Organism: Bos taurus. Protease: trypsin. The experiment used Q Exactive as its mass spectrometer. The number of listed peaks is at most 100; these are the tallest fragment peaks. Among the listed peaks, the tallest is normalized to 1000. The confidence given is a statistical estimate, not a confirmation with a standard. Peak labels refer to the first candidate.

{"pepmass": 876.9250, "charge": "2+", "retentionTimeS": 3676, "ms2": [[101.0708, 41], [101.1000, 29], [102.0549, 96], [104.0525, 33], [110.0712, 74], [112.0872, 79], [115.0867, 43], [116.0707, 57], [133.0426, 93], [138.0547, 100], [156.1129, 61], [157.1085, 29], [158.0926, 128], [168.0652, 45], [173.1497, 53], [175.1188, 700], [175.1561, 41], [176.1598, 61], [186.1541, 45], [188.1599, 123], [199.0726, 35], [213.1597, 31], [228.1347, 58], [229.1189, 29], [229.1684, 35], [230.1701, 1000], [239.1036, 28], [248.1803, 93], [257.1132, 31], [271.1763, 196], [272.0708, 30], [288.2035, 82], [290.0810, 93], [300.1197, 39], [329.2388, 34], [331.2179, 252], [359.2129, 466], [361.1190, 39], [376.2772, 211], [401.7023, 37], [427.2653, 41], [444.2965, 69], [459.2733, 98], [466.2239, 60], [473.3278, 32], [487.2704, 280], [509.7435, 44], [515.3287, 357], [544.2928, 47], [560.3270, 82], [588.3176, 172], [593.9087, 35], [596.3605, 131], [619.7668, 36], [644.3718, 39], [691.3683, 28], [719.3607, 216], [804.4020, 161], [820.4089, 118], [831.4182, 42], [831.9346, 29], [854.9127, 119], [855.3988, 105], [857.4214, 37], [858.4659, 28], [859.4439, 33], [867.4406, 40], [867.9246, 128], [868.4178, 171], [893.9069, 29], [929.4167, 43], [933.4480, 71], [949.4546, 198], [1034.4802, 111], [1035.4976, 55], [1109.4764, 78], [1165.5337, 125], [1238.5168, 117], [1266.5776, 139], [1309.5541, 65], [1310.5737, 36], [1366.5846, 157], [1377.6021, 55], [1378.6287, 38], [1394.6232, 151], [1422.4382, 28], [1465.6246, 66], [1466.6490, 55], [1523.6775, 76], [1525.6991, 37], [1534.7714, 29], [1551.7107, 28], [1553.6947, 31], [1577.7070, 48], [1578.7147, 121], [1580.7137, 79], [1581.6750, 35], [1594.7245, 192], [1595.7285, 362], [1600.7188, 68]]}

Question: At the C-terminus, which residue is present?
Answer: Arginine, written R.

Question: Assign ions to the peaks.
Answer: 101.07 = immonium Q, 102.05 = immonium E, 104.05 = immonium M, 112.09 = immonium R-NH3, 133.04 = immonium C(cam), 157.11 = y1-H2O, 158.09 = y1-NH3, 175.12 = y1, 213.16 = int. VL, 228.13 = int. AGV, 230.17 = tag ion, 271.18 = y2-NH3, 272.07 = int. EC(+57.02)-H2O, 288.20 = y2, 290.08 = int. EC(+57.02), 331.22 = a1, 359.21 = b1, 361.12 = int. C(+57.02)EA, 427.27 = y4-NH3, 444.30 = y4, 459.27 = a2, 487.27 = b2, 515.33 = y5, 560.33 = a3, 588.32 = b3, 644.37 = y6, 691.37 = a4, 719.36 = b4, 804.40 = y7, 820.41 = b5, 867.92 = precursor-H2O++, 868.42 = precursor-NH3++, 933.45 = y8, 949.45 = b6, 1034.48 = y9, 1109.48 = b7, 1165.53 = y10, 1238.52 = b8, 1266.58 = y11, 1309.55 = b9, 1366.58 = b10, 1377.60 = y12-NH3, 1394.62 = y12, 1465.62 = b11, 1578.71 = b12

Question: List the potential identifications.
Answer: {"(+229.16)-EQTMTEC(+57.02)EAGVLR": "99%"}